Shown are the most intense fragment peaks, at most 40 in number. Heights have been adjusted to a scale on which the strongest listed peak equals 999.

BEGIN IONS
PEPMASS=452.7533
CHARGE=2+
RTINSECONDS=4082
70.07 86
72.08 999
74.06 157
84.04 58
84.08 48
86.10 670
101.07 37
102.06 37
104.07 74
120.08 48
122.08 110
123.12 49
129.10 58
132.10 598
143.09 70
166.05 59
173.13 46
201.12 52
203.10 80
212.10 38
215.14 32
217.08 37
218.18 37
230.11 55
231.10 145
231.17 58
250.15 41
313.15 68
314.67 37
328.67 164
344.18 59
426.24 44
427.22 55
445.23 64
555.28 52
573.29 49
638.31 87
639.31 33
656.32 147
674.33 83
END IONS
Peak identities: Imm-V at 72.08; a1 at 74.06; Imm-E-H2O at 84.04; Imm-L/I at 86.10; Imm-Q at 101.07; Imm-E at 102.06; y1 at 132.10; internal TV-CO at 173.13; internal TV at 201.12; a2 at 203.10; internal TQ-H2O at 212.10; internal LT at 215.14; internal TQ at 230.11; b2 at 231.10; y2 at 231.17; b3 at 344.18; b4-H2O at 427.22; b4 at 445.23; b5-H2O at 555.28; b5 at 573.29; b6-H2O at 656.32; b6 at 674.33
Candidate: TELTQTVL
ID confidence: high, 99%
Modifications: none
Calculated mass: 903.4913 Da
Intensity explained: 76%
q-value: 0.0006
Protein match: Ski-like protein (SKIL, P12757)
Taxon: Homo sapiens
Measured neutral mass: 903.492 Da
Stretches of unproven order: T1-E2

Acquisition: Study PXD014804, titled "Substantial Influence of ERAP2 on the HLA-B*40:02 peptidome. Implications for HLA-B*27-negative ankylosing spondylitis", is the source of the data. Organism(s): Homo sapiens. Experimental condition: strain: HMy2.C1R transfected with HLA-B*40:02; material: B lymphoblastoid cells; extract: HLA class I-bound peptides (W6/32 immunoaffinity, acid elution). The peptides were measured without protease digestion. The measurements used Q Exactive as the mass spectrometer and HCD for fragmentation.